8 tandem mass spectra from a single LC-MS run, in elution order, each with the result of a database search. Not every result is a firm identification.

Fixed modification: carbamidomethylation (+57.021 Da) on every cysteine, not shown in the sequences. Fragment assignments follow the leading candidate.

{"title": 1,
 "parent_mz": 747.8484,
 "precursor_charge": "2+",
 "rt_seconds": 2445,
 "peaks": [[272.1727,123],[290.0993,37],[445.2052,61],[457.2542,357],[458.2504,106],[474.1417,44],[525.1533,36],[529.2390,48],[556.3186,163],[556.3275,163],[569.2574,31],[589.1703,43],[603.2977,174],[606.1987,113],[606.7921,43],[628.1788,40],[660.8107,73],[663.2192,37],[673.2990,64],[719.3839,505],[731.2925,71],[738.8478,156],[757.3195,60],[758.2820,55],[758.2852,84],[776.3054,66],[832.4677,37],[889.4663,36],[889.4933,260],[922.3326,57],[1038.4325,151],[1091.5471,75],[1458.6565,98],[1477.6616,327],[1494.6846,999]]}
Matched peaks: y2 = 272.1727, b3 = 290.0993, y4 = 457.2542, y5 = 556.3186, b6-NH3 = 589.1703, y11++ = 603.2977, b6 = 606.1987, y12++ = 660.8107, b7 = 663.2192, y6 = 719.3839, p-H2O++ = 738.8478, b8-H2O = 758.2852, b8 = 776.3054, y7 = 832.4677, y8 = 889.4933, b9-NH3 = 922.3326, b10 = 1038.4325, y10 = 1091.5471, p = 1494.6846
Rank 1: SSDNN[Deamidated]SGIYVGQPR
Match confidence: toss-up
Also possible: SSDNN[Deamidated]SGLYVGQPR [toss-up]; SSDN[Deamidated]NSGIYVGQPR [long shot]

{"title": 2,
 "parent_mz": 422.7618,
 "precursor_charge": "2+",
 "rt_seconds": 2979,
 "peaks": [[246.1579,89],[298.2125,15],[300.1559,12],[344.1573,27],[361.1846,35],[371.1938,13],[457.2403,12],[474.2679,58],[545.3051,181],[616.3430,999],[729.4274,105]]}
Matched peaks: y2 = 246.1579, b3 = 298.2125, internal ALD = 300.1559, y3-NH3 = 344.1573, y3 = 361.1846, internal AALD = 371.1938, y4-NH3 = 457.2403, y4 = 474.2679, y5 = 545.3051, y6 = 616.3430, y7 = 729.4274
Rank 1: LIAALDAR as its M+2 isotope
Match confidence: near certain
Intensity explained: 100% | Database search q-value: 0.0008 | From protein: Baseplate (A0A6M4B767) | Residues whose order the peaks leave open: A7-R8

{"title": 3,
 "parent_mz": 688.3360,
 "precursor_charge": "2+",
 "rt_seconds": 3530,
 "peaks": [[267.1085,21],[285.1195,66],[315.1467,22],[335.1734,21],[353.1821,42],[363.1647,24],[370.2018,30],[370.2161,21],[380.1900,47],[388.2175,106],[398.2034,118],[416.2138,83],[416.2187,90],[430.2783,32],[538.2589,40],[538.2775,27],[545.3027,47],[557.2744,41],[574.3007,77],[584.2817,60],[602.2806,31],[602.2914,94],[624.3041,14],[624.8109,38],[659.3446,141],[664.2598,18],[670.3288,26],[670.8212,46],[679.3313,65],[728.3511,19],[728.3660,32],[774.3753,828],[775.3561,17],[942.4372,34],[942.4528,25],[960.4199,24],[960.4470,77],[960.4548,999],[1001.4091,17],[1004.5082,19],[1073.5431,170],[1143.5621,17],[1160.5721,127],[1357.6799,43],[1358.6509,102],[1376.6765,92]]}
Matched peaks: b4-H2O = 285.1195, a5 = 388.2175, b5-H2O = 398.2034, b5 = 416.2138, y4 = 430.2783, y5 = 545.3027, a6 = 574.3007, b6-H2O = 584.2817, b6 = 602.2914, y11++ = 624.3041, y6 = 659.3446, p-H2O++ = 679.3313, y7 = 774.3753, y8-H2O = 942.4372, y8 = 960.4548, y9 = 1073.5431, y10 = 1160.5721
Rank 1: GASSLWN[Deamidated]NDALAR
Match confidence: near certain
Intensity explained: 74% | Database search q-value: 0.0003 | Residues whose order the peaks leave open: G1-A2, A10-R13

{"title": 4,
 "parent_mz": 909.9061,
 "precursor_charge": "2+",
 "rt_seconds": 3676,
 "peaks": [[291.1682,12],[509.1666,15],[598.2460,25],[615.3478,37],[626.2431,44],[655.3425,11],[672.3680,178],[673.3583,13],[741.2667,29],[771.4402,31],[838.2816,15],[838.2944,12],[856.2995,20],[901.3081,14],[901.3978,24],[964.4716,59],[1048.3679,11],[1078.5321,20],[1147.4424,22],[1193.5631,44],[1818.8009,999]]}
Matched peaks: y3 = 291.1682, b6-H2O = 509.1666, a7 = 598.2460, y6 = 615.3478, b7 = 626.2431, y7-NH3 = 655.3425, y7 = 672.3680, b8 = 741.2667, y8 = 771.4402, b9 = 901.3081, p-NH3++ = 901.3978, b10 = 1048.3679, y10 = 1078.5321, b11 = 1147.4424, y11 = 1193.5631, p = 1818.8009
Rank 1: GAD[Dehydrated]GDEVDCFVGPNLGSK
Match confidence: long shot
Also possible: GADGD[Dehydrated]EVDCFVGPNLGSK [long shot]; GADGDE[Dehydrated]VDCFVGPNLGSK [long shot]

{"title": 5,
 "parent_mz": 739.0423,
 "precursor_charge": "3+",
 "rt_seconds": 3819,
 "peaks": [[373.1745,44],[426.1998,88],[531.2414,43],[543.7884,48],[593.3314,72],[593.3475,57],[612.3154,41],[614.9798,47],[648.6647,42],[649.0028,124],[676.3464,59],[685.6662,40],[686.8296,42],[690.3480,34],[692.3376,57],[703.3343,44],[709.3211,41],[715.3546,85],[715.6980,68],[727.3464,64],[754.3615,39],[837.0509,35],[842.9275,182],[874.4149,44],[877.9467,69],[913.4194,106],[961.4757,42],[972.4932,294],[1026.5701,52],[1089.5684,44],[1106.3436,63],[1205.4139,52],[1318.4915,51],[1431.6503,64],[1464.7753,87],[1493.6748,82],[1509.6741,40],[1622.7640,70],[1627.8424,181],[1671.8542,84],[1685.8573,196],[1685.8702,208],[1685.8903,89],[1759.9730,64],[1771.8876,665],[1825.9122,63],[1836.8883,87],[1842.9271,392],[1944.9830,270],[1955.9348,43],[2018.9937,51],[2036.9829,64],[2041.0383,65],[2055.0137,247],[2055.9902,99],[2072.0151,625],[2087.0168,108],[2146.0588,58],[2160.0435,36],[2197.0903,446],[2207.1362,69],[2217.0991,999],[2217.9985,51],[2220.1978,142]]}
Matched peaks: b4 = 373.1745, b5-H2O = 426.1998, b6 = 531.2414, y9++ = 543.7884, y5 = 593.3475, y10++ = 612.3154, y17+++ = 648.6647, y11++ = 676.3464, b13++ = 690.3480, y19+++ = 715.3546, b14++ = 754.3615, y14++ = 842.9275, y15-NH3++ = 877.9467, y17++ = 972.4932, y12 = 1464.7753, b15 = 1622.7640, y13 = 1627.8424, y15 = 1771.8876, y16-NH3 = 1825.9122, b17 = 1836.8883, y16 = 1842.9271, y18-H2O = 2055.0137, y18-NH3 = 2055.9902
Rank 1: AAETASGYIQHHLQN[Deamidated]LTFGR
Match confidence: very likely
Also possible: AAETASGYIQHHLQ[Deamidated]NLTFGR [long shot]
Intensity explained: 38% | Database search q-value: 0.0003 | Residues whose order the peaks leave open: A2-E3, H12-L13, L16-T17, F18-R20

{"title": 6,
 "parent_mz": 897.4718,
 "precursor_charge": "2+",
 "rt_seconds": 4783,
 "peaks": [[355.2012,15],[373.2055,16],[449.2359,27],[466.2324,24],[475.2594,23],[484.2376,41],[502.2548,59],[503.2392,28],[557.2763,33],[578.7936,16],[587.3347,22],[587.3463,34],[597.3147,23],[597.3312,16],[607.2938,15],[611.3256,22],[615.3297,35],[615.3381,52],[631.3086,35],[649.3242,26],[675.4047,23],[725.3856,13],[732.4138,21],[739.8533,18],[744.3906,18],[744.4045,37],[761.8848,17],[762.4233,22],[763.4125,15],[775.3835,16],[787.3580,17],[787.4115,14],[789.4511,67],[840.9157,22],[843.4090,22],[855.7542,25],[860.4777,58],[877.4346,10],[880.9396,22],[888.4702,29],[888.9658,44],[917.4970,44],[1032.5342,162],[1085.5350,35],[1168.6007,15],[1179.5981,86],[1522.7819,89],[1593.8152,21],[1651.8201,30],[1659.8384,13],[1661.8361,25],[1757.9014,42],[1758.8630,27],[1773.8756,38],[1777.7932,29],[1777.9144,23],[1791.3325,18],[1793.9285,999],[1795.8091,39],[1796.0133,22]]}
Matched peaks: b4-H2O = 355.2012, b4 = 373.2055, y4 = 449.2359, b5-H2O = 484.2376, b5 = 502.2548, b6-H2O = 597.3312, b6 = 615.3381, y6 = 675.4047, y7 = 732.4138, b7-H2O = 744.3906, y15++ = 761.8848, y8 = 789.4511, y17++ = 840.9157, y9 = 860.4777, b8 = 877.4346, p-H2O++ = 888.4702, p-NH3++ = 888.9658, y10 = 917.4970, y11 = 1032.5342, y12 = 1179.5981, y15 = 1522.7819, y16 = 1593.8152, p = 1793.9285
Rank 1: LSATELFN[Deamidated]GAGGLLSSQK
Match confidence: near certain
Intensity explained: 68% | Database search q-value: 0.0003 | Residues whose order the peaks leave open: S15-K18

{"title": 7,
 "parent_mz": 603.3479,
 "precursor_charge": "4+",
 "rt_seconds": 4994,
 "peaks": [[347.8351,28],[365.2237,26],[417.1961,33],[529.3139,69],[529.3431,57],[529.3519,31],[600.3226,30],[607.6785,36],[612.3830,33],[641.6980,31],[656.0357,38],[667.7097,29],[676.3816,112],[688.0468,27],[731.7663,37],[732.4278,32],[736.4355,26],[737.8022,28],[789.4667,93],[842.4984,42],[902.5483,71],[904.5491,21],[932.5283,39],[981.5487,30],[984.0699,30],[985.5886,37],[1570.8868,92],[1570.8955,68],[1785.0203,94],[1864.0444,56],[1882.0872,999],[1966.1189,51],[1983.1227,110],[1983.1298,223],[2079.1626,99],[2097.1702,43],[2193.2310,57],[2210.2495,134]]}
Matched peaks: y4 = 529.3139, y14++ = 842.4984, b17-H2O++ = 932.5283, b18-NH3++ = 981.5487, y13 = 1570.8955, y15 = 1785.0203, b17-H2O = 1864.0444, b17 = 1882.0872, y17-NH3 = 1966.1189, y17 = 1983.1298, y18-H2O = 2079.1626, y18 = 2097.1702, y19-NH3 = 2193.2310, y19 = 2210.2495
Rank 1: SILNTPTLTIRN[Deamidated]DVTKLPVWK
Match confidence: likely

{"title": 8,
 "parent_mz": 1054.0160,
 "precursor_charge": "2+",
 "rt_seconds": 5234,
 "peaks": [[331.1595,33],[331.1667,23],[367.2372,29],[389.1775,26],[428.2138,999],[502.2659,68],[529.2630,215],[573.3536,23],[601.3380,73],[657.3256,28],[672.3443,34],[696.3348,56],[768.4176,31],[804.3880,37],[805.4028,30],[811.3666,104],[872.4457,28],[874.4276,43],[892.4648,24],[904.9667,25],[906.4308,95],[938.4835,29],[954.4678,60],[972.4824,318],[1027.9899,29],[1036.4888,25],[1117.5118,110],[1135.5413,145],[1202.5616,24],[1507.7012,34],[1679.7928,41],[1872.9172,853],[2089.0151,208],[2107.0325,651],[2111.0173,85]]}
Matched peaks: y3 = 331.1595, y4 = 428.2138, y5 = 529.2630, y6 = 657.3256, b6 = 696.3348, y7 = 804.3880, b7 = 811.3666, y9-H2O = 954.4678, y9 = 972.4824, b10-H2O = 1117.5118, b10 = 1135.5413, y14-H2O = 1507.7012, b15 = 1679.7928
Rank 1: TYGFLNDPNLPAFQTPPSQ
Match confidence: very likely
Intensity explained: 47% | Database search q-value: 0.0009 | From protein: Capsid and scaffold protein (A0A6M4B771) | Residues whose order the peaks leave open: T1-N6, P8-L10, P11-A12, P17-Q19

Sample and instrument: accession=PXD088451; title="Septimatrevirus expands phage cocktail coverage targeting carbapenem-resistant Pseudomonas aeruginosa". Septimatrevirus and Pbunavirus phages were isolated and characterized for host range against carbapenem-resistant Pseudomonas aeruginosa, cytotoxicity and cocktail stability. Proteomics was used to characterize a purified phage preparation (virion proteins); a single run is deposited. The protease used was trypsin. The experiment used timsTOF HT as its mass spectrometer.